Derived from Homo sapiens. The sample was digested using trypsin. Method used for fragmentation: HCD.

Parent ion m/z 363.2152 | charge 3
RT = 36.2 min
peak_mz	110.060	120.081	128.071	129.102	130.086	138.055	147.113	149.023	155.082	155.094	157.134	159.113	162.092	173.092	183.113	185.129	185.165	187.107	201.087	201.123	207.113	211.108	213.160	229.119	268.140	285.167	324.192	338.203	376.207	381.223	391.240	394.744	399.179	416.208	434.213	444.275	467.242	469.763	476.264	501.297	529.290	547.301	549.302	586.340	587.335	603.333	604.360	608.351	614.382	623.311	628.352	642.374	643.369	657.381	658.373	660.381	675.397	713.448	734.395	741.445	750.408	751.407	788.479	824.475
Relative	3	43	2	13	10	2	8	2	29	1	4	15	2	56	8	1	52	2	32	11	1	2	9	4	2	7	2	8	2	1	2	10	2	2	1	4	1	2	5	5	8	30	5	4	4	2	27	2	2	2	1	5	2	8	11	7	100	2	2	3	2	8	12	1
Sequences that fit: {"AEVIAGRMLK": "firm, 99%"}
Share of listed intensity explained: 63% | Cleavages seen: 6 of 9 | Protein: Phytanoyl-CoA hydroxylase-interacting protein-like (PHYHIPL, Q96FC7) | Location: 173-182 | Measured neutral mass: 1086.624 Da
Fragment assignments:
y1	147.11
y3	391.24
y5	604.36
y6	675.40
y6++	338.20
y7	788.48
y7++	394.74
y8++	444.28
b2	201.09
y1-H2O	129.10
y1-NH3	130.09
y5-NH3	587.34
y6-NH3	658.37
a2	173.09
IA-CO internal	157.13
IA internal	185.13
VI-CO internal	185.17
EV-CO internal	201.12
EV-H2O internal	211.11
VI internal	213.16
EV internal	229.12
AGR internal	285.17
AGRM internal	416.21